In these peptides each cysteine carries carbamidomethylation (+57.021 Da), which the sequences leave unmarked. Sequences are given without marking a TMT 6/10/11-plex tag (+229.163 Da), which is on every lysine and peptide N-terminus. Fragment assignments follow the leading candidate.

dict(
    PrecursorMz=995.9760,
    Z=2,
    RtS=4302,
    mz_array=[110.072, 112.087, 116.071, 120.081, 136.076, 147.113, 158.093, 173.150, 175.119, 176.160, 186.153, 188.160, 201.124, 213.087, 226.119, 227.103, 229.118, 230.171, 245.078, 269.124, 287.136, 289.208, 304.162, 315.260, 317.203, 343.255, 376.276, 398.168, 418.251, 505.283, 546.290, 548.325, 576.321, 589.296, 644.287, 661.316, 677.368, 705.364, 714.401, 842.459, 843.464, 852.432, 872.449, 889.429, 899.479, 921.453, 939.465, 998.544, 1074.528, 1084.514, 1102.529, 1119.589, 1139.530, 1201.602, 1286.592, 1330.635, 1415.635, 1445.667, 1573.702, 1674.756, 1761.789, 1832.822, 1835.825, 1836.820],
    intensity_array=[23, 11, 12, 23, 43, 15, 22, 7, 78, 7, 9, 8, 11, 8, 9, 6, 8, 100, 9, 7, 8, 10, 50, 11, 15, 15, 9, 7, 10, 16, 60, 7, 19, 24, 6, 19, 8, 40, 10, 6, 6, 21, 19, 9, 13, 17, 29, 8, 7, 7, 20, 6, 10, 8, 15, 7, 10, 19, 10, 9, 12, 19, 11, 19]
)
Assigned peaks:
175.119,y1 +R
304.162,y2 +E
546.290,y4 +IE
661.316,y5 +D
889.429,y7 +VE
1139.530,y9 +SY
1286.592,y10 +F
1415.635,y11 +E
1573.702,y13 +SA
1674.756,y14 +T
317.203,b1 +S
418.251,b2 +T
505.283,b3 +S
576.321,b4 +A
705.364,b5 +E
852.432,b6 +F
939.465,b7 +S
1102.529,b8 +Y
1201.602,b9 +V
1330.635,b10 +E
1445.667,b11 +D
158.093,y1-NH3
287.136,y2-NH3
644.287,y5-NH3
921.453,b7-H2O
1084.514,b8-H2O
289.208,a1
548.325,a4
677.368,a5
1074.528,a8
201.124,int VE-CO
229.118,int VE
245.078,int ED
112.087,R-NH3 immonium
120.081,F immonium
136.076,Y immonium
230.171,intact tag
Best hit: STSAEFSYVEDIEER
P(correct): 99%
PTMs: only the fixed ones
Chemical formula: C83[13C]4H132N19[15N]O33
Error: +0.2 ppm
Explained intensity: 72%
Cleavages seen: 13 of 14
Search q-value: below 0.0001
Source protein: Probable 2-oxoadipate dehydrogenase complex component E1 homolog (Oadh, Q9VA02)
Residues: 131-145
Taxon: Drosophila melanogaster
Precursor neutral mass: 1989.937 Da
Stretches of unproven order: I12-E13

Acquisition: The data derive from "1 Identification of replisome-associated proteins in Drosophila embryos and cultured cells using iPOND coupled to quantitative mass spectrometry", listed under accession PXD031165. Source organism: Drosophila melanogaster. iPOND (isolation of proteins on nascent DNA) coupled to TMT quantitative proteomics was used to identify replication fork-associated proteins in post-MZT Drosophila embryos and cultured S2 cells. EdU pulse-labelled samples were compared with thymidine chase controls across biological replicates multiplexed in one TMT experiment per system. Proteolytic enzyme: trypsin. The experiment used HCD for fragmentation.